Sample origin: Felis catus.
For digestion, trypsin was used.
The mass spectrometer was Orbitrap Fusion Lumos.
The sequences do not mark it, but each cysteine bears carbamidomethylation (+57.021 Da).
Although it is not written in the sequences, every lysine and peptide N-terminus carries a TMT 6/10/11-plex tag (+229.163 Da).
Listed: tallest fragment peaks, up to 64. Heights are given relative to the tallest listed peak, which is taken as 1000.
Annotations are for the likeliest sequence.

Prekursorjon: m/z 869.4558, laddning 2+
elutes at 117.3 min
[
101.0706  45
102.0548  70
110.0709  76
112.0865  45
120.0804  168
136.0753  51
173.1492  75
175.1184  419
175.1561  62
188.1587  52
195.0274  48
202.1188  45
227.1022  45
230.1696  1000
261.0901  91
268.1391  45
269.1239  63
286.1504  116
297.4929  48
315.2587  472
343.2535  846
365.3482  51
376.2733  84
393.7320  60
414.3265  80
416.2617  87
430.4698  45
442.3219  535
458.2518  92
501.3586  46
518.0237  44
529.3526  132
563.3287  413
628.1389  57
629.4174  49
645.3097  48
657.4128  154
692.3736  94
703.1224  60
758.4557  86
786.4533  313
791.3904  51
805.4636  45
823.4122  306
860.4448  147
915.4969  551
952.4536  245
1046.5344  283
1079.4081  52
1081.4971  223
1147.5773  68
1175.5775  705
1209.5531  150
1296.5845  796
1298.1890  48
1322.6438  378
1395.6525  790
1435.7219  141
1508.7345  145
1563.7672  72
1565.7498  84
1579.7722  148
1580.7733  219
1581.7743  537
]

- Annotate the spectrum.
  175.1184 [y1 +R] | 416.2617 [y3 +IQ] | 563.3287 [y4 +F] | 692.3736 [y5 +E] | 823.4122 [y6 +M] | 952.4536 [y7 +E] | 1081.4971 [y8 +E] | 1209.5531 [y9 +Q] | 1296.5845 [y10 +S] | 1395.6525 [y11 +V] | 343.2535 [b1 +L] | 442.3219 [b2 +V] | 529.3526 [b3 +S] | 657.4128 [b4 +Q] | 786.4533 [b5 +E] | 915.4969 [b6 +E] | 1046.5344 [b7 +M] | 1175.5775 [b8 +E] | 1322.6438 [b9 +F] | 1435.7219 [b10 +I] | 286.1504 [y2-NH3] | 315.2587 [a1] | 414.3265 [a2] | 501.3586 [a3] | 629.4174 [a4] | 758.4557 [a5] | 1147.5773 [a8] | 860.4448 [precursor-H2O++] | 261.0901 [EM internal] | 101.0706 [Imm-Q] | 102.0548 [Imm-E] | 112.0865 [Imm-R-NH3] | 120.0804 [Imm-F] | 230.1696 [intact tag]

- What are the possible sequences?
  LVSQEEMEFIQR
Posterior probability: 99%

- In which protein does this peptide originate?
  Alpha-ketoglutarate dehydrogenase subunit 4 (KGD4, A0ABI7XYJ1), residues 101 to 112.

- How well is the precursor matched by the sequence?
  The calculated value is m/z 869.4558, and the resulting error is 0.0 ppm.